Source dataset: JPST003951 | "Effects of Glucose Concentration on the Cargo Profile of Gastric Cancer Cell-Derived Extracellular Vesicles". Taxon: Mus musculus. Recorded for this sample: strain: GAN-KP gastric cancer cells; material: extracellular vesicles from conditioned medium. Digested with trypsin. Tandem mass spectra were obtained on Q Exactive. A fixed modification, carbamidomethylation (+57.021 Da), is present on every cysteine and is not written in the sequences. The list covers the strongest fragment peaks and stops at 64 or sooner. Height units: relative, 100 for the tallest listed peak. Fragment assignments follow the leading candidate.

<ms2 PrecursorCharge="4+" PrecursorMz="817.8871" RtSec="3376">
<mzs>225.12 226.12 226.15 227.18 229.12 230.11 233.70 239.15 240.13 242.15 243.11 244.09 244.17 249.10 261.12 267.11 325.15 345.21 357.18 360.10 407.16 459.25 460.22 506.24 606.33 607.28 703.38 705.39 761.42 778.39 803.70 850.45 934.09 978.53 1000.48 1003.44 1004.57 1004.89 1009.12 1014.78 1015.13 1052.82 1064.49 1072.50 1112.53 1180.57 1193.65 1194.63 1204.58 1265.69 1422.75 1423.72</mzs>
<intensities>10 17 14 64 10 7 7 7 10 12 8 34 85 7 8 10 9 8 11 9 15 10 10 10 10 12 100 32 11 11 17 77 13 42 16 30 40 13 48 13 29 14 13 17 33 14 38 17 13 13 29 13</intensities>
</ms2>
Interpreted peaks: y(2) 244.17, y(3) 345.21, y(4) 459.25, y(5) 606.33, y(6) 703.38, y(7) 850.45, y(8) 978.53, y(10) 1193.65, y(13) 1422.75, y(26)^3 1014.78, b(2) 227.18, b(26)^3 1009.12, y(2)-H2O 226.15, int VE 229.12, int SAA 230.11, int LQ 242.15, int QD 244.09, int EH-H2O 249.10, int EH 267.11, int LQD 357.18, int DDE 360.10, int QDY 407.16, int PFNT 460.22, int FPFN 506.24
First choice: ILQDYVEHQVDDEMMSAASQKFPFNTPK
Estimated confidence: fairly high, 90%
Other contenders: -
Modifications: none; Calculated mass: 3267.5217 Da; Precursor mass error: -0.7 ppm; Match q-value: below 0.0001; Taxon: Mus musculus; Residues whose order the peaks leave open: Q3-M15, S16-A18, S19-Q20, P27-K28